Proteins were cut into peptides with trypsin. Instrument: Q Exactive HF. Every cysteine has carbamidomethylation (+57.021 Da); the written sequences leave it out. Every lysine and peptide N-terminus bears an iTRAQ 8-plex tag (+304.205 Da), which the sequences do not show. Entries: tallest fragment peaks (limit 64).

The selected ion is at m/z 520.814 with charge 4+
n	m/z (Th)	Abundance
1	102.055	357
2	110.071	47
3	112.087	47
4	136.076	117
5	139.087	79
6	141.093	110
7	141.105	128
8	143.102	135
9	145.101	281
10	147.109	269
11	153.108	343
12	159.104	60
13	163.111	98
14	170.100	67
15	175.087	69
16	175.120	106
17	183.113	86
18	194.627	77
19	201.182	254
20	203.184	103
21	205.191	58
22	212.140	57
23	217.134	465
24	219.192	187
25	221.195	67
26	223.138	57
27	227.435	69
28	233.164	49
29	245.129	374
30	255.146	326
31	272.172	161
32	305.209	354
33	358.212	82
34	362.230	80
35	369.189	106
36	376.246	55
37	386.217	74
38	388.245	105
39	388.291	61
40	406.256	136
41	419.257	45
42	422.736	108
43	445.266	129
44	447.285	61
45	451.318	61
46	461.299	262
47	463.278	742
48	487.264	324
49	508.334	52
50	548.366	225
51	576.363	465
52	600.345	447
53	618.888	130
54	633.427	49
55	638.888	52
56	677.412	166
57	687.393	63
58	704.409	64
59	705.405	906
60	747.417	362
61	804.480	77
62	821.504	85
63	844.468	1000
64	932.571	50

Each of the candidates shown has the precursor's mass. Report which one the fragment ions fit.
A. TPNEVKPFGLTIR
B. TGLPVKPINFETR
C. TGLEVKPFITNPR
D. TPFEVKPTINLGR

Choice C, TGLEVKPFITNPR. Count of matched b and y ions: 2 for A, 5 for B, 15 for C and 2 for D.

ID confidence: firm
Peak identities: E immonium 102.055, R-NH3 immonium 112.087, y1 175.120, PF-CO internal 217.134, PF internal 245.129, y2-NH3 255.146, y2 272.172, PFI internal 358.212, y3-NH3 369.189, y3 386.217, b1 406.256, y7++ 422.736, b2-H2O 445.266, b2 463.278, y4 487.264, a3 548.366, b3 576.363, y5 600.345, b6++ 618.888, y8++ 638.888, a4 677.412, b4-H2O 687.393, b4 705.405, y6 747.417, b5 804.480, y7 844.468